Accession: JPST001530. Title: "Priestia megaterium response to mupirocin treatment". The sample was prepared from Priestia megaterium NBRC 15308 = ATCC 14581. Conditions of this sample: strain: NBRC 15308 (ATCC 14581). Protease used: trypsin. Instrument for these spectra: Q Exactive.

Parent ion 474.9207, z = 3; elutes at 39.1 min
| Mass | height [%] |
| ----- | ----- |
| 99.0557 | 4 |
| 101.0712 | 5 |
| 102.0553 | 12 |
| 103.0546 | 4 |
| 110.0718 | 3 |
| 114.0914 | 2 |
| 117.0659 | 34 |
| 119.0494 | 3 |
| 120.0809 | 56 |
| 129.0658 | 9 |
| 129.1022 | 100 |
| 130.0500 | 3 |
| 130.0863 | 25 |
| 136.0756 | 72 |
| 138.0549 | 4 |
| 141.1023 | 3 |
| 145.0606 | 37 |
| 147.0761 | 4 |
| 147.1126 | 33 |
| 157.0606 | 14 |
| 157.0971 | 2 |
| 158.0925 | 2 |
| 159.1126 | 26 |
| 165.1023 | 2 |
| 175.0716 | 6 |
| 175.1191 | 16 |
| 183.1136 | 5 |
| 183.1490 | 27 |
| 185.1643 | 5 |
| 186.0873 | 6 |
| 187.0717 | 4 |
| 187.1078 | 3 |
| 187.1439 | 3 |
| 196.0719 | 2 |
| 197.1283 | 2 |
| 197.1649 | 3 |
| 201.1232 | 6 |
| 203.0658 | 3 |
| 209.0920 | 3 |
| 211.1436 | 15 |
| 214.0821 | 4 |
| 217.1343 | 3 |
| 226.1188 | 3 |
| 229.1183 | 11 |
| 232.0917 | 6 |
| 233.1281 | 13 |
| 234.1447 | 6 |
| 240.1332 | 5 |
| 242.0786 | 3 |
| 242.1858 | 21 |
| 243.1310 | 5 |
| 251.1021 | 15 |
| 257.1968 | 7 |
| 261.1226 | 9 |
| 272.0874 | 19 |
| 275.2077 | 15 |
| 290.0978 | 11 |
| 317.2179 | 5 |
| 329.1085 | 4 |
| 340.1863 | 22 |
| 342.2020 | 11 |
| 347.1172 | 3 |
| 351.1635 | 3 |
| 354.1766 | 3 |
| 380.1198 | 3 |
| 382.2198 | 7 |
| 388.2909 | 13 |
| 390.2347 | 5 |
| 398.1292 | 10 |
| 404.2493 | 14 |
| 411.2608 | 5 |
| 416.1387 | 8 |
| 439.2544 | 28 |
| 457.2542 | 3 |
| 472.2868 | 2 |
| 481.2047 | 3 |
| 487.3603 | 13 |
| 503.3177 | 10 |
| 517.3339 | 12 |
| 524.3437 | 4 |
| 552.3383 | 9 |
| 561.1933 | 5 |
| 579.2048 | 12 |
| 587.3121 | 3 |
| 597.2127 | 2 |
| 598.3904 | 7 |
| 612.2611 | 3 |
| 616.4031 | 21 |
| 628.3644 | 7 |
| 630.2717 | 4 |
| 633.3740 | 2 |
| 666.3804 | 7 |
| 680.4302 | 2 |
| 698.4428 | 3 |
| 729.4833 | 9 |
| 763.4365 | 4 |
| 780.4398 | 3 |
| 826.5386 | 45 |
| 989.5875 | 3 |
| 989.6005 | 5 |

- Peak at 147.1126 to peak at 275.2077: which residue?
  Gap 128.0951: lysine (K), residue mass 128.0950.

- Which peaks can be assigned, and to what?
  147.1126 y1 +K, 275.2077 y2 +K, 388.2909 y3 +L, 487.3603 y4 +V, 616.4031 y5 +E, 729.4833 y6 +I, 826.5386 y7 +P, 989.6005 y8 +Y, 145.0606 b2 +SG, 232.0917 b3 +S, 597.2127 b6 +SDY, 129.1022 y1-H2O, 130.0863 y1-NH3, 257.1968 y2-H2O, 598.3904 y5-H2O, 214.0821 b3-H2O, 416.1387 b5-H2O, 579.2048 b6-H2O, 117.0659 a2, 272.0874 internal-SSD-H2O, 290.0978 internal-SSD, 340.1863 internal-PIE, 342.2020 internal-IEV, 347.1172 internal-GSSD, 439.2544 internal-PIEV, 552.3383 internal-PIEVL, 680.4302 internal-PIEVLK, 102.0553 Imm-E, 136.0756 Imm-Y

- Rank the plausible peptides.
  {"SGSSDYPIEVLKK": "almost certain"}

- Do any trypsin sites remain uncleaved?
  1, located after K12.

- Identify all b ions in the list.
  b2, b3 and b6.

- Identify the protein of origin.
  Oligopeptidase F (pepF, A0A0B6AR47), residues 562 to 574.

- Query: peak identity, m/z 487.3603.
  The ion at m/z 487.3603 is y4, corresponding to the last 4 residues (VLKK), charge 1+.